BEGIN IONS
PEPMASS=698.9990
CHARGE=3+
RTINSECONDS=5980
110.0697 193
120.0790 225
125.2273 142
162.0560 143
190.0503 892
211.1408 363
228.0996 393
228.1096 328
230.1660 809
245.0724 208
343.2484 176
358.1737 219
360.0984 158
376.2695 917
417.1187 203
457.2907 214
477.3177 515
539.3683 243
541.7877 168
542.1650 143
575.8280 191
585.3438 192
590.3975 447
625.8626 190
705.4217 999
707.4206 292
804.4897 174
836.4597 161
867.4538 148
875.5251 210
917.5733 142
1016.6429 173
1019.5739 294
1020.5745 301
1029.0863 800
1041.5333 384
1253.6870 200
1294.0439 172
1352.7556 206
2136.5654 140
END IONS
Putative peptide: (ac)-M(ox)DEDGLPLM(ox)GSGIDLTK(tmt) 90%
Modified residues: acetylation on the N-terminus, oxidation on M1, oxidation on M9 and a TMT 6/10/11-plex tag on K17
Elemental formula: C85[13C]4H148N19[15N]O33S2
Cleavages seen: 7 of 16
Taxon: Mus musculus
Residues whose order the peaks leave open: D2-M9, G10-S11, G12-I13
Peak annotations: 376.27 y1+, 477.32 y2+, 590.40 y3+, 705.42 y4+, 875.53 y6+, 1019.57 y8+, 190.05 b1+, 542.17 b5-CH4SO+, 162.06 a1+, 358.17 internal PLM(ox), 360.10 internal DED, 417.12 internal DEDG, 230.17 cleaved tag, 1020.57 y8+ 13C

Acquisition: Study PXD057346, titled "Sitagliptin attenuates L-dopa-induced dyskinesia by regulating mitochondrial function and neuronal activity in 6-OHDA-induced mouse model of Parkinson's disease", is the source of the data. Origin (species): Mus musculus. Sample conditions: run type: fraction series; material: striatum; mixed conditions: vehicle + L-dopa and sitagliptin + L-dopa; fraction: fraction 11. For digestion, trypsin was used. Measured on Orbitrap Exploris 240 (HCD).